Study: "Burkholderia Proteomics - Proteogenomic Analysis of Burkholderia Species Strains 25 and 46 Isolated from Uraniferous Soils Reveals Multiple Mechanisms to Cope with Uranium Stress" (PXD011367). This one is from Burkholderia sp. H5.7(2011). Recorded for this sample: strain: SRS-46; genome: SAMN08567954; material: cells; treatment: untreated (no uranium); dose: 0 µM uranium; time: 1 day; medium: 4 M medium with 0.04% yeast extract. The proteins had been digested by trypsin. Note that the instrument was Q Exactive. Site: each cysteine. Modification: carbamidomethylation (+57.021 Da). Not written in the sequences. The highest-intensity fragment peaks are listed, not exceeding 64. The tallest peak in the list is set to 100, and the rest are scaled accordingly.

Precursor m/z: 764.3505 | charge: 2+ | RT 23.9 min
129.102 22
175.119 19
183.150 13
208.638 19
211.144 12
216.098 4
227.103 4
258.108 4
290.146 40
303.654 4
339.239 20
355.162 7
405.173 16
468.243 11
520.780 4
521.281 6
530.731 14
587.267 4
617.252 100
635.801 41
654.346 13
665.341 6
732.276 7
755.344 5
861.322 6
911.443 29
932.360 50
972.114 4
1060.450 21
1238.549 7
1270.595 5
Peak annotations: 175.119 [y1 +R] | 290.146 [y2 +D] | 405.173 [y3 +D] | 617.252 [y5 +PD] | 861.322 [y7 +DE] | 932.360 [y8 +A] | 1060.450 [y9 +K] | 530.731 [y9++] | 587.267 [y10++ +L] | 1270.595 [y11 +P] | 635.801 [y11++] | 258.108 [b3 +AGE] | 355.162 [b4 +P] | 468.243 [b5 +L] | 911.443 [b9] | 1238.549 [b12 +PDD] | 755.344 [precursor-H2O++] | 183.150 [int(PL-CO)] | 211.144 [int(PL)] | 227.103 [int(EP)] | 339.239 [int(PLK)] | 654.346 [int(PLKADE)]
Proposed sequence: AGEPLKADEPDDDR - 98%
PTMs: none; Molecular formula: C62H98N18O27; Precursor error: +1.0 ppm; Bonds covered: 9 of 13; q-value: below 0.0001; Protein: Integration host factor subunit beta (ihfB, A0A1R1J4A4); Neutral mass: 1526.686 Da